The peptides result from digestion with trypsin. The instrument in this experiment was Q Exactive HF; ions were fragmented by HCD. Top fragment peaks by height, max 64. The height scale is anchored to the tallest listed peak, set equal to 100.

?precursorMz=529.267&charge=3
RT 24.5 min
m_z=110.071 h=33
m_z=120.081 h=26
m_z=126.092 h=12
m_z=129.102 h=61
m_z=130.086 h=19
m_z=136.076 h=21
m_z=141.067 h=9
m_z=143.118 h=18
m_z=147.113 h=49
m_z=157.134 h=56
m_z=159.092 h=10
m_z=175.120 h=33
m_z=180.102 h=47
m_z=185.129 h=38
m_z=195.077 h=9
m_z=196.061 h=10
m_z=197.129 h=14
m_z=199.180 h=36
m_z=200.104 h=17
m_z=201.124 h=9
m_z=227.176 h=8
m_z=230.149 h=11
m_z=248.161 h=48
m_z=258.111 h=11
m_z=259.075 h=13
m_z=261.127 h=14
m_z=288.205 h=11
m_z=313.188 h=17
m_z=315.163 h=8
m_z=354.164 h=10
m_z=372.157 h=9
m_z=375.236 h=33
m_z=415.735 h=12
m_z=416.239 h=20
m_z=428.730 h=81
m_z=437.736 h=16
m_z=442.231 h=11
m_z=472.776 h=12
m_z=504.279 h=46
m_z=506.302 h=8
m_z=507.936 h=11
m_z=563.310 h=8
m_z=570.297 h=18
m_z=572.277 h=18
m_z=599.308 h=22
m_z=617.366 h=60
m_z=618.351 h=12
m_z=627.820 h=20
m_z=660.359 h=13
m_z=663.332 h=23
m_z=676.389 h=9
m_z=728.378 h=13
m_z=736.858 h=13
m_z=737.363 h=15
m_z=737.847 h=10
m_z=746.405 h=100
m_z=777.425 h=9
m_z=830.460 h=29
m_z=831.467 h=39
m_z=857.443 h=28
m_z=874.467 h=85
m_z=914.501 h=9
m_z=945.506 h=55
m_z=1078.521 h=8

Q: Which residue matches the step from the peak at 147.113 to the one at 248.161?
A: With a residue mass of 101.048, threonine (T) matches the gap of 101.048.

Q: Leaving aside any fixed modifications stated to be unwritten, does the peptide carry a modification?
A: Yes, the following: oxidation on M2 and deamidation on N6.

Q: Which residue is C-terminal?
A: K, lysine.

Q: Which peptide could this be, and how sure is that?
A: IM(ox)AGPN(deam)AHTLSLDTK, 95%

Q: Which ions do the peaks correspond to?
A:
110.071,H immonium
129.102,y1-18
130.086,y1-17
147.113,y1
197.129,b2-64
230.149,y2-18
248.161,y2
261.127,b2
507.936,p-64(3+)
563.310,y5
599.308,y11(2+)
627.820,y12(2+)
663.332,y13(2+)
676.389,y6
736.858,y14(2+)
737.363,y14(2+)+i
777.425,y7
914.501,y8

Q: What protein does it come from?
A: Fatty acid amide hydrolase 2b (faah2b, A0A8D3A3L4), residues 285 to 299; it is shared, with other genes numbering 2.

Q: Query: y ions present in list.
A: y1, y2, y5, y6, y7, y8, y11, y12, y13 and y14.